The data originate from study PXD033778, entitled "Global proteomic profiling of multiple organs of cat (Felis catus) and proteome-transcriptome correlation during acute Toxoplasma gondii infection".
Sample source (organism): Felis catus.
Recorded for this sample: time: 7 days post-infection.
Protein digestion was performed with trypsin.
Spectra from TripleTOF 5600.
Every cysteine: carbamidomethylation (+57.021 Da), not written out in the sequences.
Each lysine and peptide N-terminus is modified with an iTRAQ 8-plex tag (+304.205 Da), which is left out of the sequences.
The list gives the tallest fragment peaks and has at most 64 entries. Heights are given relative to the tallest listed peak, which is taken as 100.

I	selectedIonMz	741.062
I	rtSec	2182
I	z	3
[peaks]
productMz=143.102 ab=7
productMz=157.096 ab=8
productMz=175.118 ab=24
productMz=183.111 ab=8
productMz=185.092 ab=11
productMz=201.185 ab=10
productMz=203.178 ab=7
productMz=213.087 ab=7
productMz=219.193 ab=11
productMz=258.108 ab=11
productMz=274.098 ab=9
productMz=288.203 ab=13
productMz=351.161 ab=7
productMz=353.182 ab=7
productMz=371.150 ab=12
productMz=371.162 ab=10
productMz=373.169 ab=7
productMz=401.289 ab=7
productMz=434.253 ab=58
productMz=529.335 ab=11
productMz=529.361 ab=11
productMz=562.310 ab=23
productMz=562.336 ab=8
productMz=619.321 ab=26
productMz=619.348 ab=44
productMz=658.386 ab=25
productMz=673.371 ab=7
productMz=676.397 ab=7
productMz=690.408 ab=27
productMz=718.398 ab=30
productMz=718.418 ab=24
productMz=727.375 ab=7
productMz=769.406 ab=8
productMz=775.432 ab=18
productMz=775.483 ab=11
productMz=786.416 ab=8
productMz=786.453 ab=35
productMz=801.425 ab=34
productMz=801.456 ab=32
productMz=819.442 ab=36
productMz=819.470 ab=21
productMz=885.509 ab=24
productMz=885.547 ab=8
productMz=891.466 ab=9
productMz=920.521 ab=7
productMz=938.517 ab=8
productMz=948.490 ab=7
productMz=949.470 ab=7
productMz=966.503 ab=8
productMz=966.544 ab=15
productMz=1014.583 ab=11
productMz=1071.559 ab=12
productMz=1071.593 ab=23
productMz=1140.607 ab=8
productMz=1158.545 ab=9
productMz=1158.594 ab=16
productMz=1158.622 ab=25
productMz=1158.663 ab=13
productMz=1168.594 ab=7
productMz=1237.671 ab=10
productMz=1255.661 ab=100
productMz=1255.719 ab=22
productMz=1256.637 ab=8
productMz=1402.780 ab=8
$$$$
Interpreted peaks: {"internal GV": 157.096, "y1": 175.118, "internal PS": 185.092, "internal QE": 258.108, "y2": 288.203, "internal SGEV": 373.169, "y3": 401.289, "b1": 434.253, "b2": 562.310, "y11-H2O++": 619.321, "y5": 658.386, "a4": 690.408, "b4": 718.398, "y6-NH3": 769.406, "y6": 786.453, "b5-H2O": 801.425, "b5": 819.442, "y7": 885.509, "a6": 938.517, "b6-H2O": 948.490, "b6": 966.503, "y9": 1071.593, "y10-H2O": 1140.607, "y10": 1158.622, "y11-H2O": 1237.671, "y11": 1255.661}
Top candidate: EQGVTFPSGEVQEQLIR
ID confidence: high, 99%
Lower-ranked matches: none in contention
Chemical formula: C90[13C]7H157N26[15N]O32; Theoretical neutral mass: 2220.1693 Da; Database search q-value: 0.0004; Protein's organism: Felis catus; Order taken from the database: G3-V4, G9-E10, E13-Q14